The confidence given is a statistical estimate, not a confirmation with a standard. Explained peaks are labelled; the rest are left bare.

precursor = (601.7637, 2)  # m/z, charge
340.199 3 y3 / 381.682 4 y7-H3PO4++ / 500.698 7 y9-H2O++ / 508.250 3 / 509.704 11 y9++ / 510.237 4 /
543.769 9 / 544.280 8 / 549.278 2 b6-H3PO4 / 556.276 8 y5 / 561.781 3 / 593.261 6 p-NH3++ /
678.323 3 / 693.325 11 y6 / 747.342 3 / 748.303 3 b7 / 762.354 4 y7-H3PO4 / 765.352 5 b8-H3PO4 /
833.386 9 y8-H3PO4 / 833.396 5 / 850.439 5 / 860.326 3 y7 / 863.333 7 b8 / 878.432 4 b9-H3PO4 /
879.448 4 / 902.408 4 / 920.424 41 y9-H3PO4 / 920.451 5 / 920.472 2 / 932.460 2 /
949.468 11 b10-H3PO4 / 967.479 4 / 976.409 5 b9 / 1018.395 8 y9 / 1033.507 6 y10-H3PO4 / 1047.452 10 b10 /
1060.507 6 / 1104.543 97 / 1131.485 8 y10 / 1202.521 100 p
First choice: ALSAS(ph)HTDLAH
Confidence: near certain
Next best: none
Mods: phosphorylation on S5; Calculated mass: 1201.5129 Da; Matched intensity: 62%; Backbone bonds with an ion: 9 of 10; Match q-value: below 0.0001; Measured neutral mass: 1201.513 Da; Order not shown by the fragments: S3-A4

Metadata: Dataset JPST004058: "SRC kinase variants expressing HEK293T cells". The sample material stems from Homo sapiens. The sample: strain: HEK293T; material: cell lysate; extract: TiO2 phosphopeptide enrichment. Digestion protease: trypsin.